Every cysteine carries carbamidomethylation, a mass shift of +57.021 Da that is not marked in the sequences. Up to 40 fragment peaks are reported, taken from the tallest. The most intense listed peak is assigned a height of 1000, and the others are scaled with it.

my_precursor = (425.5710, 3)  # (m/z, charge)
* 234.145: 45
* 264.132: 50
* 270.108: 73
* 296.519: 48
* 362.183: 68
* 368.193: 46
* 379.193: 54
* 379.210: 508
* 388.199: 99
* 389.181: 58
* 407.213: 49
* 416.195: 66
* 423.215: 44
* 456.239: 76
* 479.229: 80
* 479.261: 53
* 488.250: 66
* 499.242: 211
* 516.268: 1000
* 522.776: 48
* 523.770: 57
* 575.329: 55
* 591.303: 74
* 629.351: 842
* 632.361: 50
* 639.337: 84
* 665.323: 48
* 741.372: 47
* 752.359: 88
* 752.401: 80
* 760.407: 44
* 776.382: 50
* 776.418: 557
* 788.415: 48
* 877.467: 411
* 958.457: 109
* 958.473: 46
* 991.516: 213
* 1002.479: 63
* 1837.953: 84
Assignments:
mz,ion
362.183,y3-NH3
379.210,y3
499.242,y4-NH3
516.268,y4
522.776,y9-H2O^2
629.351,y5
776.418,y6
877.467,y7
991.516,y8
Best candidate: LVANTFIHGFR
Confidence: very strong
Runners-up: none found
PTMs: none
Elemental formula: C60H91N17O14
Monoisotopic mass: 1273.6931 Da
Explained intensity: 67%
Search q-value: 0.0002
Stretches of unproven order: L1-A3, G9-R11

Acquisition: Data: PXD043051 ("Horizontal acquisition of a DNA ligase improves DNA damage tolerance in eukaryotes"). Sample organism: Adineta vaga. Experimental condition: material: whole animal soluble protein extract. Digestion of the proteins employed trypsin. Instrument of acquisition: timsTOF Pro.